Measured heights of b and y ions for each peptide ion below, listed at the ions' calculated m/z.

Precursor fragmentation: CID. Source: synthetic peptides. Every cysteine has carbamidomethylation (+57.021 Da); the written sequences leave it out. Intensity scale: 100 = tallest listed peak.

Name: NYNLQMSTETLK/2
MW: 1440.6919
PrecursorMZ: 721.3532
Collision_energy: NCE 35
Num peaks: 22
260.197 3 y2
278.114 34 b2
361.245 14 y3
392.156 24 b3
490.287 12 y4
505.241 39 b4
525.779 1 y9²⁺
582.800 7 y10²⁺
591.335 22 y5
633.299 22 b5
664.332 20 y11²⁺
678.367 63 y6
764.340 21 b6
809.407 89 y7
851.372 6 b7
937.466 100 y8
952.419 3 b8
1050.550 54 y9
1081.462 10 b9
1164.593 95 y10
1182.510 4 b10
1295.594 6 b11

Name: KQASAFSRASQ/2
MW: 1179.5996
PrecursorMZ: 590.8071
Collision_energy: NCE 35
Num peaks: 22
234.108 3 y2
257.161 5 b2
328.198 4 b3
415.230 3 b4
438.738 2 b8²⁺
461.247 7 y4
462.730 3 y9²⁺
474.257 6 b9²⁺
486.267 7 b5
517.773 100 b10²⁺
526.760 20 y10²⁺
548.279 24 y5
633.336 4 b6
695.347 34 y6
720.367 2 b7
766.384 21 y7
853.416 39 y8
876.469 3 b8
924.453 86 y9
947.506 3 b9
1034.538 15 b10
1052.512 65 y10

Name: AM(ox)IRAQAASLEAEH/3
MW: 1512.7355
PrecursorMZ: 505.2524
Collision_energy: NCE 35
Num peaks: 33
156.077 2 y1
219.080 5 b2
243.103 2 y4²⁺
285.119 2 y2
299.645 7 y5²⁺
332.164 2 b3
343.161 21 y6²⁺
344.184 16 b6²⁺
356.156 23 y3
378.680 8 y7²⁺
379.703 43 b7²⁺
414.198 5 y8²⁺
415.221 59 b8²⁺
458.737 24 b9²⁺
478.228 20 y9²⁺
485.199 58 y4
488.265 21 b4
515.279 7 b10²⁺
559.302 4 b5
579.800 14 b11²⁺
591.797 12 y11²⁺
598.283 27 y5
615.319 10 b12²⁺
648.339 81 y12²⁺
679.840 3 b13²⁺
685.315 100 y6
687.361 13 b6
721.856 4 y13²⁺
756.352 16 y7
758.398 16 b7
827.389 8 y8
829.435 11 b8
916.467 7 b9

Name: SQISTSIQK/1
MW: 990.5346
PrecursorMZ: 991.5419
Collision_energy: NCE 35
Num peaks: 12
329.182 13 b3
388.255 18 y3
416.214 8 b4
475.287 41 y4
517.262 9 b5
576.335 33 y5
604.294 13 b6
663.367 100 y6
717.378 17 b7
776.451 48 y7
845.436 9 b8
904.510 2 y8

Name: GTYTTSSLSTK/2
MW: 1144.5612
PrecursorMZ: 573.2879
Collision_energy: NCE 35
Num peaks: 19
248.160 8 y2
322.140 5 b3
335.193 33 y3
362.198 1 y7²⁺
423.187 32 b4
448.277 14 y4
494.253 100 y9²⁺
524.235 21 b5
535.309 33 y5
544.777 2 y10²⁺
611.267 10 b6
622.341 90 y6
698.299 4 b7
723.388 90 y7
811.383 14 b8
824.436 78 y8
898.415 7 b9
987.499 32 y9
999.463 3 b10

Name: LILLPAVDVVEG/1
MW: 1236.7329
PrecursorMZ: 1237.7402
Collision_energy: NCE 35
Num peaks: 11
453.344 2 b4
550.396 3 b5
621.433 5 b6
720.502 24 b7
785.404 72 y8
835.529 15 b8
898.488 31 y9
934.597 66 b9
1011.572 10 y10
1033.666 97 b10
1162.708 100 b11

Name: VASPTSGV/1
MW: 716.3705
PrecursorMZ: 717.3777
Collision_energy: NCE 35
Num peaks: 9
262.140 2 y3
355.198 2 b4
363.187 2 y4
456.245 5 b5
460.240 100 y5
543.277 16 b6
547.272 63 y6
600.299 21 b7
618.309 8 y7

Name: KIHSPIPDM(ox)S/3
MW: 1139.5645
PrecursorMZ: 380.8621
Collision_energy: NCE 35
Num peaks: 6
233.642 3 b4²⁺
338.711 23 b6²⁺
444.751 15 b8²⁺
465.165 3 y4
466.277 3 b4
518.268 100 b9²⁺

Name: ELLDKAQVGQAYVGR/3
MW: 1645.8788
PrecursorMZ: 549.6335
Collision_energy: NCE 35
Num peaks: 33
175.119 2 y1
232.140 14 y2
243.134 5 b2
247.640 5 y4²⁺
283.158 6 y5²⁺
331.209 30 y3
347.188 10 y6²⁺
356.218 3 b3
375.698 25 y7²⁺
425.233 28 y8²⁺
449.256 3 b8²⁺
471.245 3 b4
477.766 12 b9²⁺
489.262 5 y9²⁺
494.272 100 y4
524.780 12 y10²⁺
541.796 2 b10²⁺
565.309 74 y5
577.314 10 b11²⁺
588.828 13 y11²⁺
599.340 3 b5
646.341 22 y12²⁺
658.846 3 b12²⁺
670.377 2 b6
693.368 32 y6
702.883 63 y13²⁺
708.380 4 b13²⁺
736.891 1 b14²⁺
750.389 36 y7
798.436 3 b7
849.458 8 y8
897.504 2 b8
954.525 2 b9

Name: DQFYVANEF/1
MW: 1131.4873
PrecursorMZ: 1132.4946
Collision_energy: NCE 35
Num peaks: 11
391.161 3 b3
480.209 1 y4
554.225 6 b4
579.277 7 y5
653.293 25 b5
724.330 20 b6
742.341 8 y6
838.373 12 b7
889.409 9 y7
967.416 100 b8
1017.468 2 y8

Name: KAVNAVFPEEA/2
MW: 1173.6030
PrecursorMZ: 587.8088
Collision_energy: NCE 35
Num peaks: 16
219.098 3 y2
299.208 4 b3
348.140 1 y3
413.251 4 b4
414.242 7 b8²⁺
445.193 75 y4
478.764 2 b9²⁺
484.288 7 b5
543.285 47 b10²⁺
691.330 4 y6
730.425 100 b7
762.367 3 y7
827.477 2 b8
876.410 2 y8
956.520 19 b9
975.478 2 y9